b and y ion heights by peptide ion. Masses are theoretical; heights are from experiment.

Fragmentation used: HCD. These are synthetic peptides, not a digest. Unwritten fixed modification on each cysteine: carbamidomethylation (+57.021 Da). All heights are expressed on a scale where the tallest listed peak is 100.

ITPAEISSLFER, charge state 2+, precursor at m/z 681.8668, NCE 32
175.119=6% y1; 215.139=17% b2; 304.162=3% y2; 312.192=1% b3; 369.693=1% y6^2; 383.229=9% b4; 426.235=1% y7^2; 451.230=7% y3; 512.271=3% b5; 526.275=1% y9^2;
564.314=5% y4; 574.801=100% y10^2; 625.325=9% y11^2; 651.346=18% y5; 738.378=66% y6; 851.462=40% y7; 980.505=53% y8; 1051.542=37% y9; 1148.595=55% y10; 1249.642=1% y11

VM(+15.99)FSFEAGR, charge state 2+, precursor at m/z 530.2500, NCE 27
175.119=1% y1; 232.140=2% y2; 247.111=39% b2; 303.178=6% y3; 394.180=5% b3; 407.198=1% y7^2; 432.220=6% y4; 480.716=16% y8^2; 481.212=8% b4; 579.289=12% y5;
628.280=1% b5; 666.321=29% y6; 813.389=100% y7; 960.424=6% y8

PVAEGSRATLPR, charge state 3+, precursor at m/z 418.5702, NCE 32
175.119=9% y1; 197.128=9% b2; 268.166=1% b3; 272.172=3% y2; 385.256=1% y3; 397.208=2% b4; 429.251=13% y8^2; 454.230=2% b5; 493.773=10% y9^2; 529.291=100% y10^2;
557.341=2% y5; 578.825=65% y11^2

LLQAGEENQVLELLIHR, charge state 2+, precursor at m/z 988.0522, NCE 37
175.119=100% y1; 227.175=48% b2; 312.178=55% y2; 355.234=50% b3; 425.262=53% y3; 426.271=9% b4; 538.346=46% y4; 651.430=58% y5; 780.473=48% y6; 893.557=83% y7;
992.625=62% y8; 1120.684=27% y9; 1234.727=52% y10; 1363.769=40% y11; 1492.812=15% y12; 1549.833=59% y13; 1550.842=49% b14; 1620.870=37% y14

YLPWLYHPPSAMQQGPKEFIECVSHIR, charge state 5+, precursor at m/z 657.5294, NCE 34
175.119=32% y1; 213.135=5% y3^2; 256.651=17% y4^2; 277.155=27% b2; 288.203=19% y2; 386.200=15% y6^2; 425.262=25% y3; 450.721=5% y7^2; 507.263=3% y8^2; 512.294=83% y4;
560.287=15% b4; 611.362=35% y5; 645.319=5% y10^2; 663.338=4% b11^2; 665.670=8% b17^3; 673.371=5% b5; 706.347=5% y18^3; 709.366=5% y11^2; 728.858=10% b12^2; 738.698=12% y19^3;
757.893=7% y12^2; 771.049=62% y20^3; 771.393=100% y6; 786.404=15% y13^2; 850.433=6% y14^2; 900.436=28% y7; 914.462=7% y15^2; 998.001=7% b17^2; 1013.520=10% y8; 1015.501=6% y17^2;
1059.017=6% y18^2; 1156.070=24% y20^2; 1160.588=10% y9; 1289.631=6% y10

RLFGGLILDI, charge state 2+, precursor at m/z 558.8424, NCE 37
132.102=35% y1; 247.129=46% y2; 531.304=22% b5; 644.388=100% b6; 757.472=73% b7; 870.556=21% b8; 985.583=32% b9

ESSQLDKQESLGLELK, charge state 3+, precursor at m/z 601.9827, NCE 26
147.113=7% y1; 217.082=10% b2; 260.197=16% y2; 336.718=8% y6^2; 380.234=4% y7^2; 389.239=8% y3; 432.173=1% b4; 458.722=2% b8^2; 502.324=7% y4; 508.785=2% y9^2;
523.243=4% b9^2; 545.257=4% b5; 559.345=100% y5; 566.759=2% b10^2; 572.832=13% y10^2; 630.346=44% y11^2; 660.284=2% b6; 672.429=37% y6; 686.888=49% y12^2; 750.917=13% y13^2;
759.461=60% y7; 788.378=3% b7; 794.433=49% y14^2; 829.418=2% b15^2; 837.949=14% y15^2; 888.504=23% y8; 916.437=5% b8; 1016.562=7% y9; 1045.480=1% b9; 1132.512=2% b10

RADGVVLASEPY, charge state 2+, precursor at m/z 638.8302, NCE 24
182.081=3% y1; 279.134=100% y2; 299.669=1% b6^2; 343.172=1% b3; 356.211=4% b7^2; 391.730=5% b8^2; 408.177=2% y3; 435.246=1% b9^2; 495.209=1% y4; 499.262=2% b5;
499.767=1% b10^2; 548.293=1% b11^2; 566.246=1% y5; 598.331=6% b6; 679.330=1% y6; 711.415=7% b7; 778.398=1% y7; 782.452=8% b8; 869.484=5% b9; 998.527=75% b10

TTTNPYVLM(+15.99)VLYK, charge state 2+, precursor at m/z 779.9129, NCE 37
147.113=43% y1; 203.103=100% b2; 304.150=7% b3; 310.176=82% y2; 391.728=3% y6^2; 418.193=9% b4; 423.260=51% y3; 515.246=3% b5; 522.329=45% y4; 571.320=27% y9^2;
669.364=40% y5; 782.448=70% y6; 881.516=53% y7; 1044.580=29% y8; 1141.633=57% y9; 1255.676=3% y10

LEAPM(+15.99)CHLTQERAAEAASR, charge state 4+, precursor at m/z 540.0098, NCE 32
175.119=10% y1; 243.134=36% b2; 314.171=4% b3; 333.188=6% y3; 404.225=3% y4; 416.225=2% y8^2; 480.746=2% y9^2; 533.927=9% y14^3; 544.776=3% y10^2; 582.939=9% y15^3;
595.300=22% y11^2; 615.289=100% y16^3; 638.969=81% y17^3; 651.842=11% y12^2; 675.342=3% y7; 681.983=12% y18^3; 720.371=9% y13^2; 800.386=17% y14^2; 873.904=4% y15^2; 922.431=4% y16^2